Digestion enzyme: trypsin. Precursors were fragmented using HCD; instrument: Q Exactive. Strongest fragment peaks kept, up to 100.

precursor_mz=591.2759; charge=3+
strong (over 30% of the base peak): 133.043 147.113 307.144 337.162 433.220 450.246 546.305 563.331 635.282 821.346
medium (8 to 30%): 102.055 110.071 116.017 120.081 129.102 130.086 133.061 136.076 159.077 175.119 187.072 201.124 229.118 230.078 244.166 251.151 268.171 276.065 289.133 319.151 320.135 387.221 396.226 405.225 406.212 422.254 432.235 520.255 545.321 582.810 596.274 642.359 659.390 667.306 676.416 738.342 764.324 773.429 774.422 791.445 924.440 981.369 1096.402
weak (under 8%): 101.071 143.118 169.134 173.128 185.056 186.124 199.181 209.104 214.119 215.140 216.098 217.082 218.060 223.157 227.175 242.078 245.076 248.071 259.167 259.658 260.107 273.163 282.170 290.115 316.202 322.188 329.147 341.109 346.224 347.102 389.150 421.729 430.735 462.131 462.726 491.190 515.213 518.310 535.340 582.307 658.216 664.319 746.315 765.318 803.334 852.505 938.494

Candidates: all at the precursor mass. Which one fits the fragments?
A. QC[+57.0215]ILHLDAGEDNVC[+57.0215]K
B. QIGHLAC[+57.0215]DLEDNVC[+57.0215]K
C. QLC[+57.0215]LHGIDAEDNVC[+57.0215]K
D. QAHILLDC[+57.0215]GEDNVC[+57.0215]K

Option D, QAHILLDC[+57.0215]GEDNVC[+57.0215]K.

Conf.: 0.99
Interpreted peaks:
| m/z | ion |
|---|---|
| 101.071 | a1 |
| 102.055 | imm. E |
| 110.071 | imm. H |
| 129.102 | y1-H2O |
| 130.086 | y1-NH3 |
| 133.043 | imm. C(cam) |
| 147.113 | y1 |
| 159.077 | internal GE-CO |
| 186.124 | internal NV-CO |
| 187.072 | internal GE |
| 199.181 | internal IL-CO |
| 201.124 | internal LD-CO |
| 209.104 | internal AH |
| 214.119 | internal NV |
| 217.082 | internal ED-CO |
| 218.060 | internal C[+57.0215]G |
| 223.157 | internal HI-CO |
| 227.175 | internal IL |
| 229.118 | internal LD |
| 230.078 | internal DN |
| 245.076 | internal ED |
| 248.071 | internal DC[+57.0215]-CO |
| 251.151 | internal HI |
| 260.107 | internal VC[+57.0215] |
| 273.163 | b5-H2O++ |
| 276.065 | internal DC[+57.0215] |
| 282.170 | b5++ |
| 289.133 | y2-H2O |
| 290.115 | y2-NH3 |
| 307.144 | y2 |
| 319.151 | b3-H2O |
| 320.135 | b3-NH3 |
| 322.188 | internal AHI |
| 329.147 | internal DNV |
| 337.162 | b3 |
| 347.102 | internal C[+57.0215]GE |
| 387.221 | b7-H2O++ |
| 389.150 | internal LDC[+57.0215] |
| 396.226 | b7++ |
| 406.212 | y3 |
| 422.254 | a4 |
| 432.235 | b4-H2O |
| 433.220 | b4-NH3 |
| 450.246 | b4 |
| 462.131 | internal DC[+57.0215]GE |
| 491.190 | y8++ |
| 520.255 | y4 |
| 535.340 | a5 |
| 545.321 | b5-H2O |
| 546.305 | b5-NH3 |
| 563.331 | b5 |
| 635.282 | y5 |
| 659.390 | b6-NH3 |
| 676.416 | b6 |
| 746.315 | y6-H2O |
| 764.324 | y6 |
| 773.429 | b7-H2O |
| 774.422 | b7-NH3 |
| 791.445 | b7 |
| 803.334 | y7-H2O |
| 821.346 | y7 |
| 981.369 | y8 |
| 1096.402 | y9 |